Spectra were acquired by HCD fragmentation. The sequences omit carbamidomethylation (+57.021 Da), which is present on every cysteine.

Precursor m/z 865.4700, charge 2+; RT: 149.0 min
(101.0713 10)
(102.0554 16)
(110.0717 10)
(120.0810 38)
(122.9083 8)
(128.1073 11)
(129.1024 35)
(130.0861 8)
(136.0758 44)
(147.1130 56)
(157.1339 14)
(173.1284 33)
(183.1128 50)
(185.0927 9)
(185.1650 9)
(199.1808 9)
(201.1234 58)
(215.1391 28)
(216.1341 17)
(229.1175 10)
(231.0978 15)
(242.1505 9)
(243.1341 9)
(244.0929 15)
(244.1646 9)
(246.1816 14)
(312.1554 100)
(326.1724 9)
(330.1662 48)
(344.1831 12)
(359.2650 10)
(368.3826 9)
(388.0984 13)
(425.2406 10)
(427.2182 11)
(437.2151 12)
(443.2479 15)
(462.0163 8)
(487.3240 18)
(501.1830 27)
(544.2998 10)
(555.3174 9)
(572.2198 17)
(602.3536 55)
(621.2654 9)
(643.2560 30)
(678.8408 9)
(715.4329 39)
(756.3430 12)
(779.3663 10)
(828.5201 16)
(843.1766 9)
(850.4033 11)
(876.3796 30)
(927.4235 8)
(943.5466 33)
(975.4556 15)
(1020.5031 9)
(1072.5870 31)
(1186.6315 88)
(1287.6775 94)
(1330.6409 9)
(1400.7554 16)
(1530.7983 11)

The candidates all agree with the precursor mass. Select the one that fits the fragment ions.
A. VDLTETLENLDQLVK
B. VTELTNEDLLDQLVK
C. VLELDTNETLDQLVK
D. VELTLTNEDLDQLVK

The peptide is VTELTNEDLLDQLVK (B).

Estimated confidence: 0.90
Assignments:
312.1554,b3-H2O
1287.6775,y11
1186.6315,y10
201.1234,b2
147.1130,y1
602.3536,y5
183.1128,b2-H2O
330.1662,b3
715.4329,y6
129.1024,y1-H2O
173.1284,a2
943.5466,y8
1072.5870,y9
215.1391,int. LT
487.3240,y4
102.0554,imm. E
828.5201,y7
1400.7554,y12
231.0978,int. TE
443.2479,b4
244.0929,int. NE
246.1816,y2
344.1831,int. TEL
359.2650,y3
544.2998,b5
101.0713,imm. Q
229.1175,int. DL
425.2406,b4-H2O
326.1724,int. TEL-H2O
242.1505,int. QL
243.1341,int. EL
130.0861,y1-NH3